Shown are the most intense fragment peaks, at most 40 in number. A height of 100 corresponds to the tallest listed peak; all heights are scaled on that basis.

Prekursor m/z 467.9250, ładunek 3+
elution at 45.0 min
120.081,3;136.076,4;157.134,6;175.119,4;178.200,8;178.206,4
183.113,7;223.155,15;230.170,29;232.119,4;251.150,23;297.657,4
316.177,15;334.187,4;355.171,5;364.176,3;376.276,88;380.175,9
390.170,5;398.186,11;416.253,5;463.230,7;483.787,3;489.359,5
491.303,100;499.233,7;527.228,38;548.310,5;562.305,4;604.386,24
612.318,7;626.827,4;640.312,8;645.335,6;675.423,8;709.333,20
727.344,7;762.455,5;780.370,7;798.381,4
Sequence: HLM[Oxidation]ELSALDK[TMT6plex]
Reliability: 99%
Alternative assignments: none close
Chemical formula: C58[13C]4H105N14[15N]O19S; Error: -0.3 ppm; Intensity explained: 83%; From protein: ATP-dependent DNA/RNA helicase DHX36 (Dhx36, Q8VHK9); Residues: 666-675; Protein's organism: Mus musculus; Measured neutral mass: 1400.753 Da; Order not shown by the fragments: H1-L2
Peak assignments: a(2) = 223.155, intact tag = 230.170, b(2) = 251.150, b(3)-CH4SO = 334.187, b(6)-H2O++ = 355.171, b(6)++ = 364.176, y(1) = 376.276, b(3)-H2O = 380.175, internal LM[Oxidation]E = 390.170, b(3) = 398.186, b(4)-CH4SO = 463.230, y(2) = 491.303, a(4) = 499.233, b(4) = 527.228, y(3) = 604.386, a(5) = 612.318, b(5) = 640.312, y(4) = 675.423, b(6)-H2O = 709.333, b(6) = 727.344, y(5) = 762.455, b(7)-H2O = 780.370, b(7) = 798.381

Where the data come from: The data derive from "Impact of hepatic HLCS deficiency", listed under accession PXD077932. Taxon: Mus musculus. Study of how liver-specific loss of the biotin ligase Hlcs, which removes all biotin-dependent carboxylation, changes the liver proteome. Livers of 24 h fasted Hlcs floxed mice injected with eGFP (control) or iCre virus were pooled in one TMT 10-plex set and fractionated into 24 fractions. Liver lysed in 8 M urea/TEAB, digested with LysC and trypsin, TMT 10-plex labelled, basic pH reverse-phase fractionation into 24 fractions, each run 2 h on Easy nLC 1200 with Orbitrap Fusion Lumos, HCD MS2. The peptides come from proteins digested with trypsin. Acquired on Orbitrap Fusion Lumos with HCD.